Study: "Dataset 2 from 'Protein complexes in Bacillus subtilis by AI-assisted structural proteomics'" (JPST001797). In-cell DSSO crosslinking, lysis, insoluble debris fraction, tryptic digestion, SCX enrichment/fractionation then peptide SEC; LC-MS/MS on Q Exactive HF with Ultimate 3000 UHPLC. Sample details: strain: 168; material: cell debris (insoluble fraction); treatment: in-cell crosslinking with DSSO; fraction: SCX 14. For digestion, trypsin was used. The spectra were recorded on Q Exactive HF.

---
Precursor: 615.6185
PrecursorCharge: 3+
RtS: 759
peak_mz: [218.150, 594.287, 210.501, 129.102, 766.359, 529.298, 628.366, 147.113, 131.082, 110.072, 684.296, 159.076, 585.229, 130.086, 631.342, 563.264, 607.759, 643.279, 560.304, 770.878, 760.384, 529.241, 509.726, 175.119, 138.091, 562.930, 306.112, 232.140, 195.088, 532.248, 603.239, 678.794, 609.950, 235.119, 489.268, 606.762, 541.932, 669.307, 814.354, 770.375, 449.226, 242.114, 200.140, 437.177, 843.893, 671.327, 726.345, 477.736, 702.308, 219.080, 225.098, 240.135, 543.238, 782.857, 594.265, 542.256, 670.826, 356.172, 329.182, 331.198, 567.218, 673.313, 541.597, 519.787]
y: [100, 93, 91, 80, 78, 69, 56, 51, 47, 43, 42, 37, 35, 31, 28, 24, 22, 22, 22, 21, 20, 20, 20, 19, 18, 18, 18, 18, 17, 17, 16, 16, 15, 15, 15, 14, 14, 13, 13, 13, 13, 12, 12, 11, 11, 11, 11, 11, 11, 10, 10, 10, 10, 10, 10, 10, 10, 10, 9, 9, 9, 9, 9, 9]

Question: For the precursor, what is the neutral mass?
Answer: With 1.00728 as the proton mass, (m/z − 1.00728) × 3 = 1843.834 Da.

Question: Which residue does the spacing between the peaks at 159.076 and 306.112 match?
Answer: The peaks are 147.036 apart, matching methionine (M) with oxidation with residue mass 147.035.

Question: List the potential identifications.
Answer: SAM(ox)AQKEEGHEAAAAEAK [99%]

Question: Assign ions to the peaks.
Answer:
H immonium	110.07
y1-18	129.10
y1-17	130.09
a2	131.08
y1	147.11
b2	159.08
y2-18	200.14
y2	218.15
b3-64	242.11
b3	306.11
y3-18	329.18
y9^2+	449.23
y10^2+	477.74
y5	489.27
y11^2+	542.26
b10^2+	543.24
y6	560.30
y16^3+	562.93
y16^3+ isotope	563.26
p-64^3+	594.29
b11^2+	607.76
p-17^3+	609.95
y7	631.34
b12^2+	643.28
y13^2+	670.83
y13^2+ isotope	671.33
b13^2+	678.79
y14-17^2+	726.35
y8	760.38
y15^2+	770.38
y15^2+ isotope	770.88
b16^2+	814.35
y16^2+	843.89